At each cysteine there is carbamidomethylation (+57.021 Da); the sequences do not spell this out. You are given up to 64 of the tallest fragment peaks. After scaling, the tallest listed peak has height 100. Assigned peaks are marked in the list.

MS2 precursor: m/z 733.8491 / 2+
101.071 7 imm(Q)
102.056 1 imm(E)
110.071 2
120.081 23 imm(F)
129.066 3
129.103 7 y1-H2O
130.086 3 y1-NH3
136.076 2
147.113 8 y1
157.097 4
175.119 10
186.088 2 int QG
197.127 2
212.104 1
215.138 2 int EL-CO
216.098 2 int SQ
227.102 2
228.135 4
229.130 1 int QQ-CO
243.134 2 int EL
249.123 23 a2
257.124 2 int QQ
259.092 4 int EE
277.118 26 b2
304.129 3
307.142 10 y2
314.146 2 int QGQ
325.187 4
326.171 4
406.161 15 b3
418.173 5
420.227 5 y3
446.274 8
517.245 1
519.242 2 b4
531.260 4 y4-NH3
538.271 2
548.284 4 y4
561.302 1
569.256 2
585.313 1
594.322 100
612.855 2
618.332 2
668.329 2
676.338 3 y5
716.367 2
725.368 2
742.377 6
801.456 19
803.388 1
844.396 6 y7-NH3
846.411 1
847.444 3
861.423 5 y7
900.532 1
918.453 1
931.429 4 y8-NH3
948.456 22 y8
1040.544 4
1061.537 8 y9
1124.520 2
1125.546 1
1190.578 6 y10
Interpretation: FEELSQGQQLCK [99%]
Molecular formula: C62H99N17O22S
Mass error: -2.4 ppm
Explained intensity: 50%
Bond coverage: 9 of 11

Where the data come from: This one is from Homo sapiens. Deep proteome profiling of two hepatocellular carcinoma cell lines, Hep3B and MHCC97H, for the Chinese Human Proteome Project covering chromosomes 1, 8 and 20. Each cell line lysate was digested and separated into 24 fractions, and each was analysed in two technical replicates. Conditions of this sample: run type: fraction series; strain: MHCC97H; material: cells; health: hepatocellular carcinoma; method: Q Exactive, data-dependent LC-MS/MS; fraction: fraction 24. The data were collected using HCD fragmentation.